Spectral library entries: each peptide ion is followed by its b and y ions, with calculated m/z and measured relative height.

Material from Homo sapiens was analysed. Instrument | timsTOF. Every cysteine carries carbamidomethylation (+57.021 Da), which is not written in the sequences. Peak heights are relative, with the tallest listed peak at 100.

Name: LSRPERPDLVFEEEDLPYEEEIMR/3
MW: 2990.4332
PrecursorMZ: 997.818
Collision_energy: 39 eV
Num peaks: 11
357.2245 90 b3
476.2540 89 b8++
548.2861 30 y4
677.3287 67 y5
806.3713 57 y6
906.9418 100 b15++
964.4351 25 y15++
969.4346 53 y7
1066.4874 65 y8
1179.5714 52 y9
1205.0676 61 y19++

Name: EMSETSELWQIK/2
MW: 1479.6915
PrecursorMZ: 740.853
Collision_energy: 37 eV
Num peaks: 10
260.1969 50 y2
574.3348 48 y4
687.4188 39 y5
794.2873 96 b7
816.4614 70 y6
903.4935 52 y7
907.3713 25 b8
1004.5411 100 y8
1220.6157 68 y10
1221.5093 65 b10

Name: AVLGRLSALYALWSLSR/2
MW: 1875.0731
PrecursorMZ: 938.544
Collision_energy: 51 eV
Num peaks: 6
341.2183 72 b4
497.3195 100 b5
610.4035 59 b6
768.4727 62 b8
881.5567 95 b9
1108.6150 68 y9

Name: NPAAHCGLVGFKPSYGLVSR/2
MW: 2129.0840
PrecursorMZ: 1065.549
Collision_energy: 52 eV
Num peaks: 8
354.1772 100 b4
491.2361 50 b5
531.3250 62 y5
651.2668 48 b6
821.3723 16 b8
920.4407 10 b9
1153.6365 33 y10
1210.6578 24 y11

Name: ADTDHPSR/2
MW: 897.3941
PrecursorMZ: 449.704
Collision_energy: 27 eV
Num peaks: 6
359.2037 100 y3
496.2627 63 y4
540.2049 86 b5
611.2896 45 y5
712.3373 18 y6
827.3642 73 y7

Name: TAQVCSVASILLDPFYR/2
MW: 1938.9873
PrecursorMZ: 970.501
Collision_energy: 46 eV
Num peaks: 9
301.1506 50 b3
560.2497 63 b5
582.3035 100 y4
647.2817 62 b6
697.3304 84 y5
810.4145 94 y6
923.4985 43 y7
1123.6146 21 y9
1194.6517 26 y10

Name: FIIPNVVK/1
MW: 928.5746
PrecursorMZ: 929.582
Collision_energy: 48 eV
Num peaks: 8
345.2496 45 y3
374.2438 28 b3
471.2966 50 b4
556.3453 100 y5
585.3395 22 b5
669.4294 50 y6
684.4079 66 b6
783.4763 21 b7

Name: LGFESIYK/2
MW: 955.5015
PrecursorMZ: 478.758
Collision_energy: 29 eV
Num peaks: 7
310.1761 100 y2
423.2602 94 y3
510.2922 66 y4
639.3348 64 y5
786.4033 82 y6
810.4033 41 b7
843.4247 50 y7